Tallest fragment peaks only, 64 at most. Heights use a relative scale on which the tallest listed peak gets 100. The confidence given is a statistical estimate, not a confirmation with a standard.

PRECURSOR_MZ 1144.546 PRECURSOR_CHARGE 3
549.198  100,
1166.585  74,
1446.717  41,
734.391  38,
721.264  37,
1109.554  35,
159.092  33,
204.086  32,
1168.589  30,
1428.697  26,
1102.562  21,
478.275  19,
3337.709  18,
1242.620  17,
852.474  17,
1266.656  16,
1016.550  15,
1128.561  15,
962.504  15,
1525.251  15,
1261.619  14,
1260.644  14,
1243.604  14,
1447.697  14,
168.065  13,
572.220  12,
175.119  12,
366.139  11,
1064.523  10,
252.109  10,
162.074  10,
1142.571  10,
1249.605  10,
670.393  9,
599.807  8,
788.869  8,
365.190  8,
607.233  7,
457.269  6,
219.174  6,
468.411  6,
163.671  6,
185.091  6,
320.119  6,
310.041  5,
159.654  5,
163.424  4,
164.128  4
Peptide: NHLIFNLYSGTWPDYTEDVGFDIGQAM[+15.9949]LAK (90%)
Modified residues: oxidation on M27
Explained intensity: 50%
Backbone bonds with an ion: 11 of 29
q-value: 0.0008
Protein: Exostosin-1 (EXT1, Q16394)
Neutral mass: 3430.616 Da
Order taken from the database: N1-H2, F5-L7, Y8-S9, G10-T11, P13-V19, D22-I23, G24-K30
Ion assignments:
m/z 1166.585: y11
m/z 1446.717: b12
m/z 734.391: y7
m/z 721.264: int. PDYTED
m/z 1109.554: y10
m/z 159.092: imm(W)
m/z 1428.697: b12-H2O
m/z 1102.562: b9
m/z 478.275: b4
m/z 1242.620: b11-H2O
m/z 852.474: b7
m/z 962.504: y9
m/z 1260.644: b11
m/z 1243.604: b11-NH3
m/z 252.109: b2
m/z 1142.571: b10-NH3
m/z 365.190: b3

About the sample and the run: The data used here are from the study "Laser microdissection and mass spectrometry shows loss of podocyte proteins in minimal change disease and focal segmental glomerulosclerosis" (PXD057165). Derived from Homo sapiens. Observational proteomic study comparing podocyte proteins in laser-microdissected glomeruli from kidney biopsies of adults with minimal change disease and primary focal segmental glomerulosclerosis against membranous nephropathy (proteinuric control) and time-zero kidney transplant biopsies (nonproteinuric control). Each case was processed and analysed separately by label-free LC-MS/MS. Experimental condition: material: kidney glomeruli (laser-microdissected, FFPE biopsy); clinical group: membranous nephropathy. Protease used: trypsin. Instrument: Q Exactive.